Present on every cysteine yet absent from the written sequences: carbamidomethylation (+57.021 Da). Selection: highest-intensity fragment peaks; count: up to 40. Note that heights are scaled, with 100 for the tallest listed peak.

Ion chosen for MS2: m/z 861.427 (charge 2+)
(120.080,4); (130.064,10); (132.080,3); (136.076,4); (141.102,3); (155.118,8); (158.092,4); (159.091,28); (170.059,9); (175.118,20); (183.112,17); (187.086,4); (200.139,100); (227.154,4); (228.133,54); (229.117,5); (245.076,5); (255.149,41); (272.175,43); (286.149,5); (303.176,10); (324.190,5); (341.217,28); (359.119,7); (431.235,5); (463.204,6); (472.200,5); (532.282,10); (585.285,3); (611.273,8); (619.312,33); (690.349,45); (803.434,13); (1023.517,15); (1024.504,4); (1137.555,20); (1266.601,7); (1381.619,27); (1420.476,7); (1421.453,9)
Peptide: NLIDENYGLASTQQR
Chance of being right: 99%
Monoisotopic mass: 1720.8380 Da; Intensity explained: 67%; Protein: NAD-specific glutamate dehydrogenase (DASC09_004470, A0AAV5QET8); Precursor neutral mass: 1720.839 Da
Matched peaks:
175.118  y1
303.176  y2
431.235  y3
532.282  y4
619.312  y5
690.349  y6
803.434  y7
1023.517  y9
1137.555  y10
1266.601  y11
1381.619  y12
228.133  b2
341.217  b3
585.285  b5
158.092  y1-17
286.149  y2-17
324.190  b3-17
200.139  a2
229.117  ID internal
245.076  DE internal
359.119  DEN internal
472.200  IDEN internal
136.076  immonium Y

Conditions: Digestion was done with trypsin. Instrument = Q Exactive. Multiply charged fragments may be listed at their singly charged m/z, since the data were charge-deconvoluted.